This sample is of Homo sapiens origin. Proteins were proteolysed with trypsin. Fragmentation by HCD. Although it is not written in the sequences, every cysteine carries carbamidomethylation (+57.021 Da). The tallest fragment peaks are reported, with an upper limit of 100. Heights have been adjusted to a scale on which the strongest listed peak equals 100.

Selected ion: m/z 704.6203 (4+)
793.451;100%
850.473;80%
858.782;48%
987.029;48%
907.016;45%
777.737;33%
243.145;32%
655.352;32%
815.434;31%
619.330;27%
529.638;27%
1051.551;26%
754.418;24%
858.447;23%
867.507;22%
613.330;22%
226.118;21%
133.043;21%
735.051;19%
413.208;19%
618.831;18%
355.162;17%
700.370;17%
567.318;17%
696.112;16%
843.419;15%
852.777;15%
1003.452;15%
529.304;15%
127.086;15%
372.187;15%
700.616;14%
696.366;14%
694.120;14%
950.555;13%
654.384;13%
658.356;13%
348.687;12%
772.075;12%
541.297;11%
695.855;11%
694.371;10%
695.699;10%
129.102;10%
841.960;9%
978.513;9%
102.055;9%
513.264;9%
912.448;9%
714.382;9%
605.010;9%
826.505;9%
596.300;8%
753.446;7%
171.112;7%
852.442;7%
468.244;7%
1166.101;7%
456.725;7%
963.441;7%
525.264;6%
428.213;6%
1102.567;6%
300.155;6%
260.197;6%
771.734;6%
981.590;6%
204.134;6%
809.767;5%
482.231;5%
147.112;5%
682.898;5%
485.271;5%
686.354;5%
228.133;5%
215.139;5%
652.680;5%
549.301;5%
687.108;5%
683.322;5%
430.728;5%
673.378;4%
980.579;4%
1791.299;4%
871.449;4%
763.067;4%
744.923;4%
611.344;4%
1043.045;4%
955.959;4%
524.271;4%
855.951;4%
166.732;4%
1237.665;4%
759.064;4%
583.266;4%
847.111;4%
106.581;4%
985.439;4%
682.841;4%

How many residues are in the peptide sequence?
Number of residues: 24.

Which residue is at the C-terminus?
Lysine, K.

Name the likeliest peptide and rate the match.
(+43.01)-AKELGATECINPQDYKKPIQEVLK (99%)

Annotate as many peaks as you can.
147.112 y1+, 260.197 y2+, 826.505 y7+, 744.923 y12++, 793.451 y13++, 529.304 y13+++, 850.473 y14++, 567.318 y14+++, 907.016 y15++, 605.010 y15+++, 987.029 y16++, 658.356 y16+++, 1051.551 y17++, 735.051 y18+++, 1166.101 y20++, 777.737 y20+++, 815.434 y21+++, 858.447 y22+++, 243.145 b2+, 372.187 b3+, 485.271 b4+, 613.330 b6+, 714.382 b7+, 843.419 b8+, 1003.452 b9+, 129.102 y1-H2O+, 841.960 y14-NH3++, 978.513 y16-NH3++, 1043.045 y17-NH3++, 226.118 b2-NH3+, 355.162 b3-NH3+, 468.244 b4-NH3+, 525.264 b5-NH3+, 596.300 b6-NH3+, 696.366 b7-H2O+, 348.687 b7-H2O++, 413.208 b8-H2O++, 985.439 b9-H2O+, 700.370 parent-NH3++++, 171.112 int. LG, 228.133 int. IN, 300.155 int. ELG, 102.055 imm(E), 133.043 imm(C(cam)), 529.638 y13+++ isotope, 700.616 parent-NH3++++ isotope, 858.782 y22+++ isotope

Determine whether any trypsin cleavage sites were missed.
The count is 2, after K2 and K16.

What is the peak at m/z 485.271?
The annotation at m/z 485.271 is b4+, which stands for the first 4 residues (AKEL), charge 1+.

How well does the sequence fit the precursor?
The calculated m/z equals 704.6219; accordingly, the error equals -2.3 ppm.

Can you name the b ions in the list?
b2, b3, b4, b6, b7, b8 and b9.